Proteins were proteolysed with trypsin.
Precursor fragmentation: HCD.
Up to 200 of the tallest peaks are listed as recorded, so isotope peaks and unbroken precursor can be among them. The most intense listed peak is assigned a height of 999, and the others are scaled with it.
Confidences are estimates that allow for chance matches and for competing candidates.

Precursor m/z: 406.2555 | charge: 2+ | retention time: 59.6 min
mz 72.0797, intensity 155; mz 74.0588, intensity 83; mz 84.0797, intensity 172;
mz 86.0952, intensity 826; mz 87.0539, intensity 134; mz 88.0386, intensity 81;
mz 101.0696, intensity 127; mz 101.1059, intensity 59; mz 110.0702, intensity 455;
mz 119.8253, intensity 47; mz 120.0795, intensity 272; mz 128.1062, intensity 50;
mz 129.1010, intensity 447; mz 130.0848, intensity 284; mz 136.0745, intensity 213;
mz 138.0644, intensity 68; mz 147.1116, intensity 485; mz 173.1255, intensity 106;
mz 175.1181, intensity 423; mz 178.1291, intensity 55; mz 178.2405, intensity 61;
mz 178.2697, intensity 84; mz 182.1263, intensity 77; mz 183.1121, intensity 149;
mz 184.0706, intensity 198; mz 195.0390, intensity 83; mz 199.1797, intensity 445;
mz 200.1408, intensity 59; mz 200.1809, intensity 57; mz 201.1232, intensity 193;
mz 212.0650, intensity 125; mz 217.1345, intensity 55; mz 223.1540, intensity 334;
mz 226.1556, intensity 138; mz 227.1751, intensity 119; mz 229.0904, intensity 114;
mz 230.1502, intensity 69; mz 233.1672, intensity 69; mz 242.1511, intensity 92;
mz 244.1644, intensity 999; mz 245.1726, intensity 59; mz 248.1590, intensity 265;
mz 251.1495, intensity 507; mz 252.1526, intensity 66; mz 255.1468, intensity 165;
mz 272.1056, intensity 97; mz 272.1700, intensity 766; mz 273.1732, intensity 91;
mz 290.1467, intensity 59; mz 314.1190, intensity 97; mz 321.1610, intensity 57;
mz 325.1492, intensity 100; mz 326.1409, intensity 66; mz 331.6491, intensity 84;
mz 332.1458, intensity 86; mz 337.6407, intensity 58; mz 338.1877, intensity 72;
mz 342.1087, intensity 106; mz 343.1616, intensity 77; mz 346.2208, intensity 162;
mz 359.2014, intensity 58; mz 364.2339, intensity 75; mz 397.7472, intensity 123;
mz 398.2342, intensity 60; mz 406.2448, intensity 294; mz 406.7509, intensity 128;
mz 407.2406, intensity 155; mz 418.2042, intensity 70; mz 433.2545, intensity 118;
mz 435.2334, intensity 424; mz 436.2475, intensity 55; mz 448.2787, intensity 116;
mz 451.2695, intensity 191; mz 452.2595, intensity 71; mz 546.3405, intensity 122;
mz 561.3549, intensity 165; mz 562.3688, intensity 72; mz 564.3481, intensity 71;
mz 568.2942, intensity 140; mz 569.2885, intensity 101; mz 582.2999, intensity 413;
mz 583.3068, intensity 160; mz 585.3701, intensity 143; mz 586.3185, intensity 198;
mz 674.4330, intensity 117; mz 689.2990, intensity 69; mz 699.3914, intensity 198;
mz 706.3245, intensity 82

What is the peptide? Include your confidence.
1. HLISLTK | 99%

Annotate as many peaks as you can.
74.0588,immonium T
84.0797,immonium K-NH3
86.0952,immonium L/I
101.1059,immonium K
110.0702,immonium H
129.1010,y1-H2O
130.0848,y1-NH3
147.1116,y1
217.1345,b4-H2O^2
223.1540,a2
230.1502,y2-H2O
248.1590,y2
251.1495,b2
252.1526,b2 13C
346.2208,b3-H2O
364.2339,b3
397.7472,precursor-NH3^2
433.2545,b4-H2O
448.2787,y4
451.2695,b4
546.3405,b5-H2O
561.3549,y5
564.3481,b5
674.4330,y6

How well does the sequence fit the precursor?
Since the calculated m/z is 406.2554, the error works out to +0.1 ppm.

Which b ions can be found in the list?
b2, b3, b4 and b5.

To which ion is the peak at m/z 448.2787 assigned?
m/z 448.2787 is identified as y4, representing the last 4 residues (SLTK), charge 1+.